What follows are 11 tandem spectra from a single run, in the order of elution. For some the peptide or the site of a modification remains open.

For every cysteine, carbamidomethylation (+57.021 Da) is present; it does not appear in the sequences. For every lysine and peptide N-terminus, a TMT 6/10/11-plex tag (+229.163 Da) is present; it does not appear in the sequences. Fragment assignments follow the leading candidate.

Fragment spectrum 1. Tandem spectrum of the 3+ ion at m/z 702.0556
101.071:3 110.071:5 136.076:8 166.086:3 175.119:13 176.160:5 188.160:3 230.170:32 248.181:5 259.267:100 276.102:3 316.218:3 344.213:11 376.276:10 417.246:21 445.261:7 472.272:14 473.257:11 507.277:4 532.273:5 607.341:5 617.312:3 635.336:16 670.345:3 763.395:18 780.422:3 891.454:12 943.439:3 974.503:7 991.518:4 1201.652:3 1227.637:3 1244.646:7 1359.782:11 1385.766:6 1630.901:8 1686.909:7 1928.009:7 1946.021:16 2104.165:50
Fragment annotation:
mz,ion
175.119,y1 +R
417.246,y3 +LE
532.273,y4 +D
1630.901,y14
344.213,b1 +N
473.257,b2 +E
1686.909,b13
472.272,y6-NH3++
316.218,a1
230.170,whole tag
Match: NEPGTGTVSAAKDLER via the M+1 peak
Estimated confidence: fairly confident, 85%

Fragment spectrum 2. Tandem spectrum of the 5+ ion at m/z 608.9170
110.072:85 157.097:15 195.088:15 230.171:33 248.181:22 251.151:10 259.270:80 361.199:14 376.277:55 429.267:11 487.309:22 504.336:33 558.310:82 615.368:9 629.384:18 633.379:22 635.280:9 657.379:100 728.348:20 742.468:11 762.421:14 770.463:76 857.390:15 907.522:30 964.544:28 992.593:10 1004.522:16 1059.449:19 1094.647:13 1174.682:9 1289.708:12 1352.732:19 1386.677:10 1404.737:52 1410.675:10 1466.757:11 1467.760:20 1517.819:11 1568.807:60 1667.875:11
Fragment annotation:
mz,ion
376.277,y1 +K
504.336,y2 +Q
633.379,y3 +E
762.421,y4 +E
1004.522,y7 +GGQ
1386.677,y11
429.267,b3 +AGA
558.310,b4 +E
657.379,b5 +V
770.463,b6 +I
907.522,b7 +H
964.544,b8 +G
1174.682,b10 +PL
1289.708,b11 +N[Deamidated]
1404.737,b12 +D
1517.819,b13 +I
487.309,y2-NH3
615.368,y3-H2O
629.384,a5
742.468,a6
195.088,int. HG
251.151,int. IH
110.072,imm. H
230.171,whole tag
Match: AGAEVIHGPLN[Deamidated]DIHTSGHGGQEEQK
Estimated confidence: confident, 98%

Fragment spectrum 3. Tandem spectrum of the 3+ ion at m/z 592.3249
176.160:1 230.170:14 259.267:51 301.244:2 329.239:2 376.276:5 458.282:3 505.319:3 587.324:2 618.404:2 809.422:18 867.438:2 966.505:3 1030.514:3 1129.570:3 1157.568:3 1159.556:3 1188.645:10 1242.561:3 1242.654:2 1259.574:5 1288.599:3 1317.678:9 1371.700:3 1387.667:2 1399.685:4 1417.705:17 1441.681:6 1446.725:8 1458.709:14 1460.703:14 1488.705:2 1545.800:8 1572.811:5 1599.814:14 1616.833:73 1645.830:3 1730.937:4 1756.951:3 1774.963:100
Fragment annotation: none
Match: unknown

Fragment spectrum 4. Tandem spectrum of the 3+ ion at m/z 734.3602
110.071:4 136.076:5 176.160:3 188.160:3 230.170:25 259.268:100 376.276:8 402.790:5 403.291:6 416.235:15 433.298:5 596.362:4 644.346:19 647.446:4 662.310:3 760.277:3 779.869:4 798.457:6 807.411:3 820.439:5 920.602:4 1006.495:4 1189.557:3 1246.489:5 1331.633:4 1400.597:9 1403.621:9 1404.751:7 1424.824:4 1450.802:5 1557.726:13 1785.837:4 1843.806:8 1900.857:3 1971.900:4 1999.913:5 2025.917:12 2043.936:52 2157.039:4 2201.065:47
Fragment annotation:
mz,ion
376.276,y1 +K
433.298,y2 +G
596.362,y3 +Y
798.457,y5 +TT
662.310,y10++
1557.726,y12 +YA
1785.837,y14 +ID
1900.857,y15 +D
416.235,b2 +AD
644.346,b4 +ID
807.411,b5 +Y
1403.621,b11
2201.065,precursor
136.076,imm. Y
230.170,whole tag
Match: ADIDYATSEADTTYGK with a sodium ion in place of a proton (+21.982 Da) (unlocalised)
Estimated confidence: fairly confident, 90%

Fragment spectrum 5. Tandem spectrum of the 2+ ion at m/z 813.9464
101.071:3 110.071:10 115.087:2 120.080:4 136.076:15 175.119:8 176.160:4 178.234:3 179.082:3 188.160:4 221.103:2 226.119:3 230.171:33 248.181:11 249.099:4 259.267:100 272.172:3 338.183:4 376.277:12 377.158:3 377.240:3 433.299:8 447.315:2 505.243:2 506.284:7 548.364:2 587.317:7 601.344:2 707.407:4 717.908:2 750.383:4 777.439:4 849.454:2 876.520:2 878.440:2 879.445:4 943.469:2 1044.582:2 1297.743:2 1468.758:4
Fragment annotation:
mz,ion
376.277,y1 +K
433.299,y2 +G
750.383,y5 +SDD
849.454,y6 +V
377.240,b1 +F
506.284,b2 +E
777.439,b5 +VTA
120.080,imm. F
230.171,whole tag
Match: FEVTAVSDDGK via the M+1 peak
Estimated confidence: confident, 99%

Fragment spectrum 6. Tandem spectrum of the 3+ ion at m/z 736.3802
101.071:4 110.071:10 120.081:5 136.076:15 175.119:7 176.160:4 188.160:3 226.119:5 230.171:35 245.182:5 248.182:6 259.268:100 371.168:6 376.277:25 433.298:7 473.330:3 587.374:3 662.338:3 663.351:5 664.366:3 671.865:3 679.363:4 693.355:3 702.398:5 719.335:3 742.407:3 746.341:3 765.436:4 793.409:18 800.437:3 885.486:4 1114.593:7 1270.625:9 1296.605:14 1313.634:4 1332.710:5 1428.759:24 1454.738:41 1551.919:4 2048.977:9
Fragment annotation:
mz,ion
376.277,y1 +K
765.436,y4 +PEY
742.407,b4
110.071,imm. H
120.081,imm. F
136.076,imm. Y
230.171,whole tag
Match: HIFN[Deamidated]TN[Deamidated]DVGNVPEYK
Estimated confidence: doubtful, 15%
Runners-up: HIFN[Deamidated]TNDVGN[Deamidated]VPEYK [doubtful, 10%]
The doubt is over which residue is modified.

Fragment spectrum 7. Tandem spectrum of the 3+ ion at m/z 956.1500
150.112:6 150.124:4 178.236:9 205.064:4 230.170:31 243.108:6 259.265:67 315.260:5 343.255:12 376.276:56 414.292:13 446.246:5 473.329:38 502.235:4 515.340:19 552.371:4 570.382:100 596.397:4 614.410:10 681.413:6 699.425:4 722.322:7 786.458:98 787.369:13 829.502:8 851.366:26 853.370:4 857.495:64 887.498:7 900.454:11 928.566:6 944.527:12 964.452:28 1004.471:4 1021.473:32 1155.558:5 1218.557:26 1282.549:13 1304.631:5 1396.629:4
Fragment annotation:
mz,ion
376.276,y1 +K
473.329,y2 +P
446.246,b2 +SE
722.322,b4 +M[Oxidation]E
851.366,b5 +E
964.452,b6 +L
1021.473,b7 +G
787.369,b5-CH4SO
900.454,b6-CH4SO
230.170,whole tag
Match: SEM[Oxidation]EELGMGGILAVN[Deamidated]Q[Deamidated]GSTELPK
Estimated confidence: tentative, 45%
Runners-up: SEM[Oxidation]EELGMGGILAVN[Deamidated]QGSTELPK via the M+1 peak [doubtful, 30%]; SEM[Oxidation]EELGMGGILAVNQ[Deamidated]GSTELPK via the M+1 peak [doubtful, 5%]
Either deamidation, or the instrument picked a heavier isotope.

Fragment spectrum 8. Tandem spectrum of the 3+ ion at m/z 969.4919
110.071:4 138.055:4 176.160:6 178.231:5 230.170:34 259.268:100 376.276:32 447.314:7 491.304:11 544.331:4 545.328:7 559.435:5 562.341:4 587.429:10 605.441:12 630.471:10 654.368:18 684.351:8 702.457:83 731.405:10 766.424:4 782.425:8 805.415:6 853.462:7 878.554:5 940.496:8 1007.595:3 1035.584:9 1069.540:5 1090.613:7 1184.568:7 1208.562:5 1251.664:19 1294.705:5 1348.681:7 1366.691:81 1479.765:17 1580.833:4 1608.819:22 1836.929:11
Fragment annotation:
mz,ion
376.276,y1 +K
491.304,y2 +D
654.368,y3 +Y
782.425,y4 +Q
853.462,y5 +A
940.496,y6 +S
1069.540,y7 +E
1184.568,y8 +D
587.429,b1 +K
702.457,b2 +N[Deamidated]
1035.584,b5 +GFE
1251.664,b7 +TD
1366.691,b8 +D
1479.765,b9 +L
1608.819,b10 +E
1836.929,b12 +ID
1348.681,b8-H2O
559.435,a1
1007.595,a5
1580.833,a10
230.170,whole tag
Match: KN[Deamidated]GFETDDLEIDESAQYDK via the M+1 peak
Estimated confidence: fairly confident, 90%

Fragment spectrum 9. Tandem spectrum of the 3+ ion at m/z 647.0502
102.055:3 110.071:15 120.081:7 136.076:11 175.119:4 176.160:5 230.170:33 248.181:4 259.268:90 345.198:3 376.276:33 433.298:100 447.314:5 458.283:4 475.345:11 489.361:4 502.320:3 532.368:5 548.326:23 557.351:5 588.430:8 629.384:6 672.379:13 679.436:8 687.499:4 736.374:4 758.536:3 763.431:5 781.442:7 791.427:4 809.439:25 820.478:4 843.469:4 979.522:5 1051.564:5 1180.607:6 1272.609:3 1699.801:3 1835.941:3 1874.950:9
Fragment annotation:
mz,ion
376.276,y1 +K
475.345,y2 +V
588.430,y3 +L
687.499,y4 +V
758.536,y5 +A
345.198,b1 +D
458.283,b2 +L
557.351,b3 +V
672.379,b4 +D
809.439,b5 +H
1051.564,b7 +LE
1180.607,b8 +E
791.427,b5-H2O
781.442,a5
102.055,imm. E
110.071,imm. H
230.170,whole tag
Match: DLVDHLEEAVLVK via the M+1 peak
Estimated confidence: confident, 99%

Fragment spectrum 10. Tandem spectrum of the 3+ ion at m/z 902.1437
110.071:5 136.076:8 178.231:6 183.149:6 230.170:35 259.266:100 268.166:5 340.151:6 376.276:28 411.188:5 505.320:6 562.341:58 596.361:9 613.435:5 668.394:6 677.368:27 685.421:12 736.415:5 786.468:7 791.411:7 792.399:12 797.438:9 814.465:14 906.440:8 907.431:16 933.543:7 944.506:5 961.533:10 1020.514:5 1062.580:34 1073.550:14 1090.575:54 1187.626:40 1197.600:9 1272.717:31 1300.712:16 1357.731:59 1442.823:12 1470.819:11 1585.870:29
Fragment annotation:
mz,ion
376.276,y1 +K
505.320,y2 +E
562.341,y3 +G
677.368,y4 +N[Deamidated]
792.399,y5 +N[Deamidated]
906.440,y6 +N
685.421,b4
814.465,b5 +E
961.533,b6 +F
1090.575,b7 +E
1187.626,b8 +P
1300.712,b9 +I
1357.731,b10 +G
1470.819,b11 +L
668.394,b4-NH3
797.438,b5-NH3
944.506,b6-NH3
1073.550,b7-NH3
786.468,a5
933.543,a6
1062.580,a7
1272.717,a9
1442.823,a11
268.166,int. PIG
230.170,whole tag
Match: AIRDEFEPIGLNTLNN[Deamidated]N[Deamidated]GEK
Estimated confidence: tentative, 50%
Runners-up: AIRDEFEPIGLNTLN[Deamidated]NN[Deamidated]GEK [tentative, 45%]
The doubt is over which residue is modified.

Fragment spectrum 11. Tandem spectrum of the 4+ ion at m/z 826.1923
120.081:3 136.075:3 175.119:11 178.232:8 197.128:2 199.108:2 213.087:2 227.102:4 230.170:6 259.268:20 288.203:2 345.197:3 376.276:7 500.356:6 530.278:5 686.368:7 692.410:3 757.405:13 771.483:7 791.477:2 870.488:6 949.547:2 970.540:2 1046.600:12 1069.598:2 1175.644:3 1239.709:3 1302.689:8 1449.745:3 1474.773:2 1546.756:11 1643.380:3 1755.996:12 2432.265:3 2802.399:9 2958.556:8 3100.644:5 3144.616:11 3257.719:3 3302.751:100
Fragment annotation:
mz,ion
175.119,y1 +R
288.203,y2 +L
500.356,y4 +LV
771.483,y6 +RD
1755.996,y16
2432.265,y22
345.197,b1 +D
530.278,b3 +AN
686.368,b5 +VG
757.405,b6 +A
870.488,b7 +I
1302.689,b11
1546.756,b13 +ED
2802.399,b25
970.540,y8-NH3
1069.598,y9-NH3
1239.709,y11-NH3
230.170,whole tag
Match: DANVGAIPVVDEDGETLVGIVTDRDLVLR + a sodium ion in place of a proton (+21.982 Da) (site open)
Estimated confidence: tentative, 40%

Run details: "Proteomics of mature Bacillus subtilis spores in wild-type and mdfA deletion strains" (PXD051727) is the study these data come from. Taxon: Bacillus subtilis PY79. Experimental condition: strain: PY79; material: mature spores; extract: high pH reversed-phase peptide fraction; fraction: 2. Proteins were cut into peptides with trypsin. Spectra were acquired on Orbitrap Fusion.